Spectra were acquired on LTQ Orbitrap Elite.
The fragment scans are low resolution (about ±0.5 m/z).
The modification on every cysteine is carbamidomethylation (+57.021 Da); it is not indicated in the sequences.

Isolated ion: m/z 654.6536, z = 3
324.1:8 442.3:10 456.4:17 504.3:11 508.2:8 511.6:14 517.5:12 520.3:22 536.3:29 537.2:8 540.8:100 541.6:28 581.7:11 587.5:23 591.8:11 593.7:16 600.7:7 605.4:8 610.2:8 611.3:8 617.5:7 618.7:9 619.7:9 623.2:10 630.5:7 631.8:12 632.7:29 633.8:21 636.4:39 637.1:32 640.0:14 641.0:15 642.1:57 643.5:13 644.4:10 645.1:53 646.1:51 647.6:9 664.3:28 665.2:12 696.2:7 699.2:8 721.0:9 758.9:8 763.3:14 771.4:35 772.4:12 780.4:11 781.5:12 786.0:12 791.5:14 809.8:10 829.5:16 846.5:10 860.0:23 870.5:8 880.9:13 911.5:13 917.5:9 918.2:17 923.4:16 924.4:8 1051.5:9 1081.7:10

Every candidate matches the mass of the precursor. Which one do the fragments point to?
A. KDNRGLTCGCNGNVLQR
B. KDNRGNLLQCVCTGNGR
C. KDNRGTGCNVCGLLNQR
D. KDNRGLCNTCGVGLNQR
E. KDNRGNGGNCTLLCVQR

The answer is KDNRGNLLQCVCTGNGR, option B.

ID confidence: confident, 99%
Labelled peaks: b8(2+) at 456.4; y5 at 504.3; b9(2+) at 520.3; b10(2+) at 600.7; y11-18(2+) at 630.5; b11-18(2+) at 641.0; y6 at 664.3; y6 isotope at 665.2; y12(2+) at 696.2; b12-18(2+) at 721.0; y7 at 763.3; b13-18(2+) at 771.4; b13(2+) or b7-18 at 780.4; b7-17 at 781.5; y15(2+) at 860.0; b8 at 911.5; y16(2+) at 917.5; y8 at 923.4; y8 isotope at 924.4; y9 at 1051.5